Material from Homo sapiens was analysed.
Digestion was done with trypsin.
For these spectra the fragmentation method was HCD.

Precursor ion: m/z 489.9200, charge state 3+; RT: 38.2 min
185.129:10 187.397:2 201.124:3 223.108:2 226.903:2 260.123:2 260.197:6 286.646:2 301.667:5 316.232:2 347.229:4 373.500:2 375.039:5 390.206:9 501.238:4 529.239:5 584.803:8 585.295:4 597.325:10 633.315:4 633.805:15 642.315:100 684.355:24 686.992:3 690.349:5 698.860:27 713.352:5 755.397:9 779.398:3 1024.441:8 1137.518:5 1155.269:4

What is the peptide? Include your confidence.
{"ALDREQASSYSLK": 0.99}

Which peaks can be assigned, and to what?
m/z 642.315: y11²⁺
m/z 698.860: y12²⁺
m/z 684.355: y6
m/z 633.805: y11-NH3²⁺
m/z 185.129: b2
m/z 597.325: y5
m/z 390.206: y10³⁺
m/z 755.397: y7
m/z 584.803: y10²⁺
m/z 260.197: y2
m/z 529.239: int(DREQ)
m/z 713.352: b6
m/z 690.349: y12-NH3²⁺
m/z 585.295: b5
m/z 347.229: y3
m/z 633.315: y11-H2O²⁺
m/z 201.124: int(SL)